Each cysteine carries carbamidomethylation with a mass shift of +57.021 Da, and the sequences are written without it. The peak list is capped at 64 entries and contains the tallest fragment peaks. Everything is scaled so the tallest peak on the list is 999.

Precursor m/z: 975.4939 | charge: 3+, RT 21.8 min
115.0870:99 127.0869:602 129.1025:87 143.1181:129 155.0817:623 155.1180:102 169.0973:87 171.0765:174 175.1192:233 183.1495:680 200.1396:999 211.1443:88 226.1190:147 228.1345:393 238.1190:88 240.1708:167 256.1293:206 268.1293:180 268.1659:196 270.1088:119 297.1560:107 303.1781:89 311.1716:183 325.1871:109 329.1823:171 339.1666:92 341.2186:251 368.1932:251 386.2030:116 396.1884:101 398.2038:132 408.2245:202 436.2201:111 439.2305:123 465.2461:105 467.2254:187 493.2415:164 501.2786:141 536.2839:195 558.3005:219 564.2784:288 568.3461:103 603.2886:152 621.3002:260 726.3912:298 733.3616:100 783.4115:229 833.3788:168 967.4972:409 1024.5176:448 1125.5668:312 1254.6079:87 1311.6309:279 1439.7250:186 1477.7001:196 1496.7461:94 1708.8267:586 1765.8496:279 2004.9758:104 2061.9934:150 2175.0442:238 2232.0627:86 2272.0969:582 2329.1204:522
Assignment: GINGPPGN(deam)PGLPGEPGPVGGGGRPGPPGPPGEK
Assignment confidence: very low
Not ruled out: GIN(deam)GPPGNPGLPGEPGPVGGGGRPGPPGPPGEK [very low]; INQIQM(ox)KETVEEQVSTTERVFQDR [very low]
Measured neutral mass: 2923.460 Da
Peak assignments, taking the likeliest candidate: 129.1025 (y1-18); 143.1181 (a2); 268.1293 (b3-17); 439.2305 (b5); 536.2839 (b6); 1311.6309 (y30-18^2+)

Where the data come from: Sample origin: Equus caballus. Conditions of this sample: material: superficial digital flexor tendon fascicles; time: 1-2 years. Digest: trypsin. Instrument = Q Exactive.